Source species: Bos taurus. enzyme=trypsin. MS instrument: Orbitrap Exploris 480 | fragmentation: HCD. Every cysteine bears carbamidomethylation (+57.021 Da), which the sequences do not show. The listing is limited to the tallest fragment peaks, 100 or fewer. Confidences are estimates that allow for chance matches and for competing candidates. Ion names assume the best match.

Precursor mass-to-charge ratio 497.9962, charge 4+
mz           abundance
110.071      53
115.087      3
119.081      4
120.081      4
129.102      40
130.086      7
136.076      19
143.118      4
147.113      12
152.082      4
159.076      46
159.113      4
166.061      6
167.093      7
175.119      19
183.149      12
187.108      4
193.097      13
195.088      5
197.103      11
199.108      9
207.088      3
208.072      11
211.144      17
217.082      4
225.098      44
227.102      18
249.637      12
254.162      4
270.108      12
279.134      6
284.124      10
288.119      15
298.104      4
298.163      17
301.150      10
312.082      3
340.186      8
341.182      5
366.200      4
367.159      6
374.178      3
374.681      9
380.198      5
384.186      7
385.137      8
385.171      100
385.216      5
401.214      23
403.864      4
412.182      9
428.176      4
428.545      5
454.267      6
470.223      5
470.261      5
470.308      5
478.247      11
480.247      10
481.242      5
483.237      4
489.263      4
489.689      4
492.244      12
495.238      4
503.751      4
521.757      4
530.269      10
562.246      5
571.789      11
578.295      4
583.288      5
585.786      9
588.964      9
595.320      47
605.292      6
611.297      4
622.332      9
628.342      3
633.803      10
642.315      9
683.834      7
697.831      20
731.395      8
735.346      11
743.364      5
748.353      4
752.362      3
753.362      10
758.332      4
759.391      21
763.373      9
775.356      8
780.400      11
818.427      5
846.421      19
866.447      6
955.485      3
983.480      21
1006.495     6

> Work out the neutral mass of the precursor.
1987.956 Da, found by subtracting 1.00728 from the m/z and multiplying the difference by 4.

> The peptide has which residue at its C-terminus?
Arginine, symbol R.

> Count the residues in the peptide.
A total of 18 residues.

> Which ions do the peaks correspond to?
110.071 [imm. H] | 595.320 [y5] | 225.098 [b2] | 401.214 [y3] | 983.480 [b9] | 697.831 [b13^2] | 175.119 [y1] | 846.421 [b8] | 298.163 [y5^2] | 249.637 [y4^2] | 492.244 [b9^2] | 197.103 [a2] | 780.400 [y7] | 284.124 [internal PEG] | 633.803 [b12^2] | 412.182 [internal PEGQ] | 588.964 [y16^3] | 763.373 [y7-NH3] | 622.332 [internal PREPAA] | 384.186 [y3-NH3] | 605.292 [b11^2] | 1006.495 [y9] | 481.242 [y4-NH3] | 818.427 [a8] | 483.237 [b9-H2O^2] | 578.295 [y5-NH3] | 503.751 [y9^2] | 403.864 [b11^3] | 495.238 [y9-NH3^2] | 955.485 [a9] | 207.088 [b2-H2O]

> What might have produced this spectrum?
SHPREPAAHPEGQPPPER (high)